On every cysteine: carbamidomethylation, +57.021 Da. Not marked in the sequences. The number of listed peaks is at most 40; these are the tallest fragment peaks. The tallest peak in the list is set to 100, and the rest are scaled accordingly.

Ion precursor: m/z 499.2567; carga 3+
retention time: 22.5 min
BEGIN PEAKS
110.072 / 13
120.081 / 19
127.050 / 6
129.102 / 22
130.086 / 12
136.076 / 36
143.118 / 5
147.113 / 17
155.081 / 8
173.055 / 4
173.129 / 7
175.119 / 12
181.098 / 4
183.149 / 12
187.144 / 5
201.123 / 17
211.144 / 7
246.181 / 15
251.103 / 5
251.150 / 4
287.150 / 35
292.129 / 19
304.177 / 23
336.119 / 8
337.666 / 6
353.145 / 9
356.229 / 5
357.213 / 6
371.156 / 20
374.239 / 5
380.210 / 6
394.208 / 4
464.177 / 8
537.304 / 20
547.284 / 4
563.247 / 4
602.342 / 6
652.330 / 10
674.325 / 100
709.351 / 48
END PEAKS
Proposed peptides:
* FRPGTDIGDYQVK (very high)
Chemical formula: C67H102N18O21 | Calculated mass: 1494.7467 Da | Share of listed intensity explained: 78% | Backbone bonds with an ion: 8 of 12 | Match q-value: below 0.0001 | From protein: Translation initiation factor IF-3 (infC, B6EN33) | Protein positions: 102-114 | Organism: Aliivibrio salmonicida | Measured neutral mass: 1494.748 Da | Order not fixed by the main ion series: F1-R2, P3-D6
Peak assignments: 120.081 imm. F, 129.102 y1-H2O, 130.086 y1-NH3, 136.076 imm. Y, 147.113 y1, 155.081 PG internal, 173.055 GD internal, 246.181 y2, 287.150 b2-NH3, 292.129 YQ internal, 304.177 b2, 336.119 GDY internal, 337.666 b6^2+, 356.229 y3-H2O, 357.213 y3-NH3, 371.156 PGTD internal, 374.239 y3, 394.208 b7^2+, 464.177 GDYQ internal, 537.304 y4, 652.330 y5, 674.325 b6, 709.351 y6

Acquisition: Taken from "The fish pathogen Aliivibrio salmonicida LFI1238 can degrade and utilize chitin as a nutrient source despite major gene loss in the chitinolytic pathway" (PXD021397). Source species: Aliivibrio salmonicida LFI1238. Sample conditions: strain: LFI1238; medium: minimal medium with 1% beta-chitin as sole carbon source; time: mid-exponential phase. For digestion, trypsin was used. The instrument was Q Exactive, and the fragmentation method was HCD.